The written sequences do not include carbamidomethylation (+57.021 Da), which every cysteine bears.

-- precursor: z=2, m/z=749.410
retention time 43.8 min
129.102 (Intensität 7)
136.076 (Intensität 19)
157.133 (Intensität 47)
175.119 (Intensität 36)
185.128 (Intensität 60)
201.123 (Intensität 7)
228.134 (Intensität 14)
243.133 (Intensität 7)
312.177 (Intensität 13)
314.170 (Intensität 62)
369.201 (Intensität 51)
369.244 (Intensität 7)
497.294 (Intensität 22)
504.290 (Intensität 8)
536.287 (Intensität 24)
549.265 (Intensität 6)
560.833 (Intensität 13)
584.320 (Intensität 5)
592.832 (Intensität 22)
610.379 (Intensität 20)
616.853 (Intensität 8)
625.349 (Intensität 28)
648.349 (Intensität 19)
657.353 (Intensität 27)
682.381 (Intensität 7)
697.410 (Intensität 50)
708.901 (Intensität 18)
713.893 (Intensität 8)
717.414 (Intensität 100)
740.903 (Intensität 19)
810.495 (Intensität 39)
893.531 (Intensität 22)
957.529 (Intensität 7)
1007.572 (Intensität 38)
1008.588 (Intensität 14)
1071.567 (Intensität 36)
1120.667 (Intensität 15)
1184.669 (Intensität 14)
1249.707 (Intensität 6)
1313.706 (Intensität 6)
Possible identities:
1. ALELNM(+15.99)LSLKGHR [99%]
Elemental formula: C64H112N20O19S
Matched intensity: 88%
Bonds covered: 12 of 12
From protein: Phosphoserine aminotransferase (PSAT1, Q9Y617)
Protein positions: 324-336
Organism: Homo sapiens
Observed mass: 1496.805 Da
Peak labels:
129.102 (Intensität 7) [n/a]
136.076 (Intensität 19) [n/a]
157.133 (Intensität 47) [a2]
175.119 (Intensität 36) [y1]
185.128 (Intensität 60) [b2]
201.123 (Intensität 7) [int. LS]
228.134 (Intensität 14) [int. LN]
243.133 (Intensität 7) [int. LE]
312.177 (Intensität 13) [y2]
314.170 (Intensität 62) [b3]
369.201 (Intensität 51) [y3]
369.244 (Intensität 7) [n/a]
497.294 (Intensität 22) [y4]
504.290 (Intensität 8) [y9-CH4SO 2+]
536.287 (Intensität 24) [y9 2+]
549.265 (Intensität 6) [n/a]
560.833 (Intensität 13) [y10-CH4SO 2+]
584.320 (Intensität 5) [y10-NH3 2+]
592.832 (Intensität 22) [y10 2+]
610.379 (Intensität 20) [y5]
616.853 (Intensität 8) [n/a]
625.349 (Intensität 28) [y11-CH4SO 2+]
648.349 (Intensität 19) [y11-H2O 2+]
657.353 (Intensität 27) [y11 2+]
682.381 (Intensität 7) [n/a]
697.410 (Intensität 50) [y6]
708.901 (Intensität 18) [n/a]
713.893 (Intensität 8) [y12 2+]
717.414 (Intensität 100) [prec-CH4SO 2+]
740.903 (Intensität 19) [prec-NH3 2+]
810.495 (Intensität 39) [y7]
893.531 (Intensität 22) [y8-CH4SO]
957.529 (Intensität 7) [y8]
1007.572 (Intensität 38) [y9-CH4SO]
1008.588 (Intensität 14) [n/a]
1071.567 (Intensität 36) [y9]
1120.667 (Intensität 15) [n/a]
1184.669 (Intensität 14) [n/a]
1249.707 (Intensität 6) [y11-CH4SO]
1313.706 (Intensität 6) [y11]

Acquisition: Organism of origin: Homo sapiens. Protease: trypsin. MS2 fragmentation method: HCD.